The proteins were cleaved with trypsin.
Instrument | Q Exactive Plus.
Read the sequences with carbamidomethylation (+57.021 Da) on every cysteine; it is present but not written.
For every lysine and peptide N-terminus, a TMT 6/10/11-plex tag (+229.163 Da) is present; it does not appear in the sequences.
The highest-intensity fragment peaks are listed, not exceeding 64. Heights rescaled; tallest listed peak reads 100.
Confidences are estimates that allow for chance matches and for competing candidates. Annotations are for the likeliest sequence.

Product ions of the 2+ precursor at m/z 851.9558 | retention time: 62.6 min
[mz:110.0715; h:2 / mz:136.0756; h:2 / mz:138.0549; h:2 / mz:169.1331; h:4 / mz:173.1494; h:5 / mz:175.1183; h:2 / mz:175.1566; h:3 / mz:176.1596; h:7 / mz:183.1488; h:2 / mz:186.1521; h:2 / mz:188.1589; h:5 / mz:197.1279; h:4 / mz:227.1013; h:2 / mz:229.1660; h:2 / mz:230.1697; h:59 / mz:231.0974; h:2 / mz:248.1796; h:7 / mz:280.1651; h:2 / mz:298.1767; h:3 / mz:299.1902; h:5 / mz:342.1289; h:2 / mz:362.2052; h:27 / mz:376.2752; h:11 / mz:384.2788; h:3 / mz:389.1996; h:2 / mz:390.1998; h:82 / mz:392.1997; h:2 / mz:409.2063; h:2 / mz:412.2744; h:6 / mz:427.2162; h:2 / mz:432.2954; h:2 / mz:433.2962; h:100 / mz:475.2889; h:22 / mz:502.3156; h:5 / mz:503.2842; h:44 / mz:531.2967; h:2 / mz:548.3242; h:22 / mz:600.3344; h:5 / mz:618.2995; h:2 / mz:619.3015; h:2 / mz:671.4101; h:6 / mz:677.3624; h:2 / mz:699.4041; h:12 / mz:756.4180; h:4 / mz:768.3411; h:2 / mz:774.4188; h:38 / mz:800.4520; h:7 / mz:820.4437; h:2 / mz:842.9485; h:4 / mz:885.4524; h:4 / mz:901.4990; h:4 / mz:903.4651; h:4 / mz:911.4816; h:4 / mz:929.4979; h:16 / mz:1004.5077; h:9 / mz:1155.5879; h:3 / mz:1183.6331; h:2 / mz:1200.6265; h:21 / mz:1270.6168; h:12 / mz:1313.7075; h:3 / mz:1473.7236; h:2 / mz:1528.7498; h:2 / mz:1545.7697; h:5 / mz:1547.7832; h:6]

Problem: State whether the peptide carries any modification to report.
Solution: Yes - deamidation on N9.

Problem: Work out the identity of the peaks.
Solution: 376.28 -> y1 | 433.30 -> y2 | 548.32 -> y3 | 677.36 -> y4 | 774.42 -> y5 | 903.47 -> y6 | 1004.51 -> y7 | 1200.63 -> y9 | 1313.71 -> y10 | 390.20 -> b1 | 503.28 -> b2 | 600.33 -> b3 | 699.40 -> b4 | 800.45 -> b5 | 929.50 -> b6 | 1155.59 -> b8 | 1270.62 -> b9 | 531.30 -> y3-NH3 | 885.45 -> y6-H2O | 911.48 -> b6-H2O | 362.21 -> a1 | 475.29 -> a2 | 671.41 -> a4 | 901.50 -> a6 | 842.95 -> precursor-H2O(2+) | 169.13 -> internal PV-CO | 197.13 -> internal PV | 227.10 -> internal EP | 231.10 -> internal TE | 280.17 -> internal PVT-H2O | 298.18 -> internal PVT | 342.13 -> internal PEN(+0.98) | 427.22 -> internal PVTE | 230.17 -> intact tag

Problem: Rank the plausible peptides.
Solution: CLPVTEPEN(+0.98)GK [0.99]

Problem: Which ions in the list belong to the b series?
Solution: b1, b2, b3, b4, b5, b6, b8 and b9.

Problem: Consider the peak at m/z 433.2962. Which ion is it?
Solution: The peak at m/z 433.2962 is the ion y2, which here means the last 2 residues (GK), charge 1+.